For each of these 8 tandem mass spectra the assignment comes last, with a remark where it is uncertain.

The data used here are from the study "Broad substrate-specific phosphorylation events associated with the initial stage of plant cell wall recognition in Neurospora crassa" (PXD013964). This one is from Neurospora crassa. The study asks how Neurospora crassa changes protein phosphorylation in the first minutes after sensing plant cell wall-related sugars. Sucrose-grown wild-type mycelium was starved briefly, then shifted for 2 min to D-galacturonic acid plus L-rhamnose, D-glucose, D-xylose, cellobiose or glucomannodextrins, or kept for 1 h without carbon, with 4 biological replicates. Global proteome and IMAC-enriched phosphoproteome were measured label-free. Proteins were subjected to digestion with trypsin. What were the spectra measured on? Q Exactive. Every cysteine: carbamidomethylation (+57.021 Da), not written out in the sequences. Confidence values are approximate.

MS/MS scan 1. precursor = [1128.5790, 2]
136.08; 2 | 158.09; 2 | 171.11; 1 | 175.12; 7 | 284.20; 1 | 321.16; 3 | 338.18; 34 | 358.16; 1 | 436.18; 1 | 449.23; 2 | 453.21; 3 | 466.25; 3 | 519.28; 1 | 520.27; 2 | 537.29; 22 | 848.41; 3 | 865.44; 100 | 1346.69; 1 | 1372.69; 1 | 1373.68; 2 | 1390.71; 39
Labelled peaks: -
Best candidate: no reliable match

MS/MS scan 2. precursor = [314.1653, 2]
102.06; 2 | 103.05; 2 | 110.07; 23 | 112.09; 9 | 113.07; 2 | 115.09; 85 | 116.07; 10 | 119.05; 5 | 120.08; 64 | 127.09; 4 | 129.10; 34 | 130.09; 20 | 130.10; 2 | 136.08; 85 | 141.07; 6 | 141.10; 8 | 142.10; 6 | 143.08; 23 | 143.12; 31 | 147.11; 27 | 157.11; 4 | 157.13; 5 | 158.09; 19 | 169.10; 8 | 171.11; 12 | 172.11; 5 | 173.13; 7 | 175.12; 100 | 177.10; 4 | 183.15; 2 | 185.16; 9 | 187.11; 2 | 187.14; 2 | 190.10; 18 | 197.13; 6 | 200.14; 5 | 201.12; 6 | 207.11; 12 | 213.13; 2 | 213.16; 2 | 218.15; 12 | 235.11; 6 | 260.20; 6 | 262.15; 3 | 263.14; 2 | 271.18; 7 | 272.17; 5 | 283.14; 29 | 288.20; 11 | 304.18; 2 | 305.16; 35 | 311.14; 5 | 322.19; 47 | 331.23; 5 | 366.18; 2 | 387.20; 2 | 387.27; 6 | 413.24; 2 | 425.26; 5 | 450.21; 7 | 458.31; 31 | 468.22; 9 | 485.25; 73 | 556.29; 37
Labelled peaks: -
Best candidate: none found

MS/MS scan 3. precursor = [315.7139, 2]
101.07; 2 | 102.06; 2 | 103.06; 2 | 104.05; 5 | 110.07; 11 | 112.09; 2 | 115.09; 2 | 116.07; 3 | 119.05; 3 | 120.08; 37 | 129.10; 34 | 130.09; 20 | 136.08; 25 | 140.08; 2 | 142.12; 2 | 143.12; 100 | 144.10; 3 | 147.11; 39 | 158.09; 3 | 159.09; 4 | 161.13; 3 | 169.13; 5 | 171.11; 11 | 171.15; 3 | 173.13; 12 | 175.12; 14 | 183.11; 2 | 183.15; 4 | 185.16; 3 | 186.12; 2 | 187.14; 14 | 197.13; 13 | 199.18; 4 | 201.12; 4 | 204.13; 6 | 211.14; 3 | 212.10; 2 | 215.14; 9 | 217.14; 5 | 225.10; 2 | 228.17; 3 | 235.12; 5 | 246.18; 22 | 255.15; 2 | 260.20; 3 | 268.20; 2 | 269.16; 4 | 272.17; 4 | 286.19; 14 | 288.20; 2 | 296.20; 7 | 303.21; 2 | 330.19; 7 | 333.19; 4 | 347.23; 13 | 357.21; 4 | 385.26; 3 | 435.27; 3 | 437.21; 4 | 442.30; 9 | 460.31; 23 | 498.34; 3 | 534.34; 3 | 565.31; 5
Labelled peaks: -
Best candidate: unidentified

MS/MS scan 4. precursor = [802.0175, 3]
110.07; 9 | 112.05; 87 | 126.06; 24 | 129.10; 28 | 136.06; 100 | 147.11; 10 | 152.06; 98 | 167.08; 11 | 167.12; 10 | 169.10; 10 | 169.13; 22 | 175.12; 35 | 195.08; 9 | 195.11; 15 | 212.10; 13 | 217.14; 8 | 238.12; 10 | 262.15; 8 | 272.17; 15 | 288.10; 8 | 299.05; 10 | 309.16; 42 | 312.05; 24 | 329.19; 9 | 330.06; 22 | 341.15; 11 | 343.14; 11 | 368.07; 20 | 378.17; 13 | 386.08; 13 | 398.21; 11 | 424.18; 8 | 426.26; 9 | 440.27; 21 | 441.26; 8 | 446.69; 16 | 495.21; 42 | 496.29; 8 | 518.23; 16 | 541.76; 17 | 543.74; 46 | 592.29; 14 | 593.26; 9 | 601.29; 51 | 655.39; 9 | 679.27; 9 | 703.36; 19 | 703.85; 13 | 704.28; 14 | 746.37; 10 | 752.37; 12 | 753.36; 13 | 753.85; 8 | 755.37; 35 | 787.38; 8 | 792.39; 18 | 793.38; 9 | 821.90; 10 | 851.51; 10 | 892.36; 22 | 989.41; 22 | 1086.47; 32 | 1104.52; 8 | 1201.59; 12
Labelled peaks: -
Best candidate: unidentified

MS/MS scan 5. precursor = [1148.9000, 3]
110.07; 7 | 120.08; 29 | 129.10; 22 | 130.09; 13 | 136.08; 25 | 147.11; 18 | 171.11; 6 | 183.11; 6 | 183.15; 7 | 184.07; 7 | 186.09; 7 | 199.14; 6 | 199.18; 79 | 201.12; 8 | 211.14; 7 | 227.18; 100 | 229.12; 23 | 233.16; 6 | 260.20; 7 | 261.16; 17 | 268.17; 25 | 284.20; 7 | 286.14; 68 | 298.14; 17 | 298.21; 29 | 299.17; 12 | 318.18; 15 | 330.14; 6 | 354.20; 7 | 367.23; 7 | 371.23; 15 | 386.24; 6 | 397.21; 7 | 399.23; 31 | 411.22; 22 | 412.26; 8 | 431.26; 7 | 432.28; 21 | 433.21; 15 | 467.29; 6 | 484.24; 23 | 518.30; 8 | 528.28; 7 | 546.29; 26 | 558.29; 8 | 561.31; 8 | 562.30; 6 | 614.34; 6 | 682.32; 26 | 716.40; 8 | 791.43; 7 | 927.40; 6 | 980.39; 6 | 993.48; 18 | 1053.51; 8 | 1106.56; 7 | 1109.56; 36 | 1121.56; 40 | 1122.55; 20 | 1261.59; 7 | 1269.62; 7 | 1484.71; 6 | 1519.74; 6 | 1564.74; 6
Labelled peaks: -
Best candidate: unidentified

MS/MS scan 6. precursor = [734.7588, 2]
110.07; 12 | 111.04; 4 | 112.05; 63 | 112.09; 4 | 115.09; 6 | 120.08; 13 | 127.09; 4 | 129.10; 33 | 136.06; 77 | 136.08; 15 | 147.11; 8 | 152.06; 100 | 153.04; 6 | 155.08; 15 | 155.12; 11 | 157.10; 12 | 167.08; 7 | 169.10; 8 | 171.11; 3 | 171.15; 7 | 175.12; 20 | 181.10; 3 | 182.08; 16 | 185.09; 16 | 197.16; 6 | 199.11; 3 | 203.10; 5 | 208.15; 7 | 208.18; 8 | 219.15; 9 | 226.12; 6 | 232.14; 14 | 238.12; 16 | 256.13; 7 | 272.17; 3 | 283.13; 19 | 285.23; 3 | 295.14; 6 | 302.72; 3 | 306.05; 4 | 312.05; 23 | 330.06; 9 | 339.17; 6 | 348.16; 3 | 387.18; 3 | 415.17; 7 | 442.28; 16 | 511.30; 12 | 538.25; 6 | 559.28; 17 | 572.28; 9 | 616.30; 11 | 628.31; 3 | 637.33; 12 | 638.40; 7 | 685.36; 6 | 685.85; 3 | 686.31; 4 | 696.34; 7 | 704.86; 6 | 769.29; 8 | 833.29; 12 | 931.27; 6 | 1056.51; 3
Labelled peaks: -
Best candidate: no peptide assigned

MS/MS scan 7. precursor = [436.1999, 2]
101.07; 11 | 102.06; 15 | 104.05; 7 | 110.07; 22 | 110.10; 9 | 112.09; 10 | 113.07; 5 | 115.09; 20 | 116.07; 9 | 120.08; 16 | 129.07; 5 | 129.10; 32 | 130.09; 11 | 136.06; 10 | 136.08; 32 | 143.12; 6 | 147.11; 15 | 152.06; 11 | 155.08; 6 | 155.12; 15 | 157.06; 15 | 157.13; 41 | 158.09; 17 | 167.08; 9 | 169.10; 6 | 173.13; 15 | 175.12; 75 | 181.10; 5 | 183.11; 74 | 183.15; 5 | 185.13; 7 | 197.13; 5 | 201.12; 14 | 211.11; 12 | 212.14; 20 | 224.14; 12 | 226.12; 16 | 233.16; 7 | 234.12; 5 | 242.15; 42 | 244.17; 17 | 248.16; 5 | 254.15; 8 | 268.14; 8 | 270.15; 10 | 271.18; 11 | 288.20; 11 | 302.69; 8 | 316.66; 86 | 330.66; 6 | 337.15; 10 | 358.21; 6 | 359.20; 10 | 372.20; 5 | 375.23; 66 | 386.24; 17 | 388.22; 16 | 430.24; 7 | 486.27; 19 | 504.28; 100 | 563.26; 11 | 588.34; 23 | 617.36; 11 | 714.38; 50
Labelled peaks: 102.06 immonium E; 112.09 immonium R-NH3; 157.06 b2-H3PO4; 158.09 y1-NH3; 175.12 y1; 270.15 b3-H3PO4; 271.18 y2-NH3; 288.20 y2; 358.21 y3-NH3; 375.23 y3; 486.27 y4-H2O; 504.28 y4; 617.36 y5
Best candidate: SS(ph)LESLR
Chance of being right: 60%
Also possible: S(ph)SLESLR, probability 35%

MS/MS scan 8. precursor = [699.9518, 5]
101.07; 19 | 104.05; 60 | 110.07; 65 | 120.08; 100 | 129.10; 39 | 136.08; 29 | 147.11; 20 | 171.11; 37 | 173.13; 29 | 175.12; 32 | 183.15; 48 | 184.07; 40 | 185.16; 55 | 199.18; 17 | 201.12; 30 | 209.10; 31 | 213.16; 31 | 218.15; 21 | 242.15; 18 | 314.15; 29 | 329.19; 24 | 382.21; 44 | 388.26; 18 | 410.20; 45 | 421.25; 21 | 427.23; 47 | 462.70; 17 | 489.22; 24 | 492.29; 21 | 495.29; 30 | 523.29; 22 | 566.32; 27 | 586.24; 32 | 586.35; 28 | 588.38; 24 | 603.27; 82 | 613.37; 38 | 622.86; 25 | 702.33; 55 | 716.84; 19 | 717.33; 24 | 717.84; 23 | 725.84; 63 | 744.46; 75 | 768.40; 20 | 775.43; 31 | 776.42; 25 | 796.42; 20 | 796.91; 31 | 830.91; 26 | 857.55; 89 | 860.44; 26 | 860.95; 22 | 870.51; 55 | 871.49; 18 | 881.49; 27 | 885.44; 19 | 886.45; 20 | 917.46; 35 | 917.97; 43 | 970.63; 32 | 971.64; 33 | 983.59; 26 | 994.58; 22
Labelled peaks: -
Best candidate: unassigned